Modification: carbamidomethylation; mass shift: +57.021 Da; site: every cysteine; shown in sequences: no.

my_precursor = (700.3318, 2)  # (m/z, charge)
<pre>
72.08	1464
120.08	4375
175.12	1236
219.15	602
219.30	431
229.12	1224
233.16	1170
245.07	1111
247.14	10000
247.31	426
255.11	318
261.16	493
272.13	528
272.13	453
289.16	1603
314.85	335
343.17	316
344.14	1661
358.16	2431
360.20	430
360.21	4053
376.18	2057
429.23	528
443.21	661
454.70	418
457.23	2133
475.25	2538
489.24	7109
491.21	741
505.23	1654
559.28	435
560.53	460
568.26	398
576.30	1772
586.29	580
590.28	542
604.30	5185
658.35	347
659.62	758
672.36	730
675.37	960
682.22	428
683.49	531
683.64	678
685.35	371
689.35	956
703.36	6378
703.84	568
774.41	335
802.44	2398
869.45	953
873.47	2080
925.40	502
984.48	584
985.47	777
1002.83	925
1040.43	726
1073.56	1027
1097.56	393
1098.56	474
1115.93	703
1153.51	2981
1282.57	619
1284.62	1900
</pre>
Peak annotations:
175.12: y1 +R
289.16: y2 +N
360.20: y3 +A
925.40: y8
1040.43: y9 +D
1153.51: y10 +L
247.14: b2 +VF
475.25: b4 +LD
604.30: b5 +E
703.36: b6 +V
802.44: b7 +V
873.47: b8 +A
272.13: y2-NH3
343.17: y3-NH3
568.26: y10-H2O²⁺
1282.57: y11-H2O
586.29: b5-H2O
685.35: b6-H2O
219.15: a2
576.30: a5
675.37: a6
229.12: internal LD
233.16: internal FL-CO
245.07: internal DE
261.16: internal FL
344.14: internal DEV
358.16: internal LDE
376.18: internal FLD
443.21: internal DEVV
457.23: internal LDEV
505.23: internal FLDE
120.08: imm F
Likeliest peptide: VFLDEVVAEANR with a calcium ion in place of two protons (+37.947 Da) (unlocalised) [90%]
Protein match: Nucleoid DNA-binding protein (CPM_1683, A0A1N5W8E4) | Protein positions: 28-39 | Species: Cuniculiplasma divulgatum

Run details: The sample comes from Cuniculiplasma divulgatum. Sample conditions: strain: S5 (JCM 30642T); material: cells; medium: modified DSMZ medium 88. Protease: trypsin.